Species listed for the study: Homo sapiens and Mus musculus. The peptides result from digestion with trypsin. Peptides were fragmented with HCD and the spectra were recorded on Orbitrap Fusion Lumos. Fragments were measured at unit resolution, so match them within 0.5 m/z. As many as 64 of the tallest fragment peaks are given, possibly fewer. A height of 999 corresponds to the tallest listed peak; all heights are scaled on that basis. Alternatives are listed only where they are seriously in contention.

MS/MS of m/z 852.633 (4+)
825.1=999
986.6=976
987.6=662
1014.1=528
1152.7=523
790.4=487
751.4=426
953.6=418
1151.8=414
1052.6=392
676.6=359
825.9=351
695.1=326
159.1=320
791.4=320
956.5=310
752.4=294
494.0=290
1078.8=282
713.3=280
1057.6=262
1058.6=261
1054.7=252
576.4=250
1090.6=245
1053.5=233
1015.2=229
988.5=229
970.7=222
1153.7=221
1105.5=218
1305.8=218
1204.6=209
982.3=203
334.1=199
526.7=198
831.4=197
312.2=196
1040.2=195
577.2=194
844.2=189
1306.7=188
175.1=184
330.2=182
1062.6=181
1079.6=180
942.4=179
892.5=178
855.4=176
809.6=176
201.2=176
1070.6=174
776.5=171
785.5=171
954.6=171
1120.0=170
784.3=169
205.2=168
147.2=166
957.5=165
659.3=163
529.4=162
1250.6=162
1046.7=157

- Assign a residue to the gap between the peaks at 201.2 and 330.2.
  Spacing 129.0 -> glutamate (E), residue mass 129.0.

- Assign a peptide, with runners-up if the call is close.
  ISEVFDC[Nethylmaleimide]WFESGSM[Oxidation]PYAQVHYPFENKR (confidence 0.99)

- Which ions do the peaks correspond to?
  175.1,y1
790.4,y6
953.6,y7
1090.6,y8
695.1,y11^2
776.5,y12^2
825.1,y13^2
942.4,y15^2
970.7,y16^2
1014.1,y17^2
676.6,y17^3
201.2,b2
330.2,b3
576.4,b5
1105.5,b8
529.4,y4-NH3
312.2,b3-H2O
1078.8,y18^2 or b26^3
159.1,immonium W
791.4,y6 isotope
954.6,y7 isotope

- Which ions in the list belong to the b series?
  b2, b3, b5 and b8.

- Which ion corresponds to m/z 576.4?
  The peak at m/z 576.4 is b5: the first 5 residues (ISEVF), charge 1+.

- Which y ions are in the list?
  y1, y6, y7, y8, y11, y12, y13, y15, y16 and y17.

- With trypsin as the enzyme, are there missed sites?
  Yes, 1: after K26.